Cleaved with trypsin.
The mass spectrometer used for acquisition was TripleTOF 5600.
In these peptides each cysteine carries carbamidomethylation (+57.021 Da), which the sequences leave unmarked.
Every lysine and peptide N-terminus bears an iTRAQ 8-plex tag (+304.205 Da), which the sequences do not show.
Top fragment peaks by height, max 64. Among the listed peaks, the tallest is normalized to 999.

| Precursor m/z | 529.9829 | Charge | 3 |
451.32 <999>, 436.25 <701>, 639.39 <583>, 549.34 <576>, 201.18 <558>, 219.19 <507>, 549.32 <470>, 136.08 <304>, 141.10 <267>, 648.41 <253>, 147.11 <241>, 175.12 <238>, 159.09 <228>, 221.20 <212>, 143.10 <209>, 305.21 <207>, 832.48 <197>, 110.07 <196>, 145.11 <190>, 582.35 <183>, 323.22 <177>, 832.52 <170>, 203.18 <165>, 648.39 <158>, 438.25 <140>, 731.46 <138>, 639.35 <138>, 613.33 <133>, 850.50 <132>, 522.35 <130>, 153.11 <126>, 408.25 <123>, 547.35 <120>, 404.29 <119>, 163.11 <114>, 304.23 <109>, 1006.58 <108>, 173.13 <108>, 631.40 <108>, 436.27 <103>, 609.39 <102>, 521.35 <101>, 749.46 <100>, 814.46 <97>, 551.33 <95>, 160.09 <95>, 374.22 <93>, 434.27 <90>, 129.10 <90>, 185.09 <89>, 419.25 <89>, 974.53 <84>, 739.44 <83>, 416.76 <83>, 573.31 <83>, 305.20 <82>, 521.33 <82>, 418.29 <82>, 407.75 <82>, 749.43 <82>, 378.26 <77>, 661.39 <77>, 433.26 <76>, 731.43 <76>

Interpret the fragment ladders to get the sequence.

Precursor at m/z 529.9829 and 3+, hence neutral mass 1586.927 Da.

From a start of water plus a proton (19.018), the y ions read from the C-terminal end:
y1 451.32: +432.30 = K(+304.21)
y2 582.35: +131.03 = M
y3 639.39: +57.04 = G
Gap between the last y ion and the whole peptide (MH+): 948.54 = an unassigned stretch

b ions in order from the N-terminus, measured from a proton (1.007):
b1 436.25: +435.24 = M with the terminal +304.21
b2 549.34: +113.09 = L/I
b3 648.41: +99.07 = V
b4 749.46: +101.05 = T
b5 850.50: +101.04 = T
b7 1006.58: +156.08 = possibly G + V
Step from the final b ion to the whole peptide (MH+ - H2O): 563.34 = possibly K(+304.21) + M

The complement of y 639.39 lies 99.05 from b 850.50: V

Peptide: MLVTTVGMK | calculated mass: 1586.935 Da. Telling L from I takes more than these masses.

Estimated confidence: high
Interpreted peaks: 305.21 = cleaved tag, 408.25 = a1, 436.25 = b1, 451.32 = y1, 521.33 = a2, 549.34 = b2, 582.35 = y2, 639.39 = y3, 648.41 = b3, 731.43 = b4-H2O, 749.46 = b4, 832.48 = b5-H2O, 850.50 = b5, 1006.58 = b7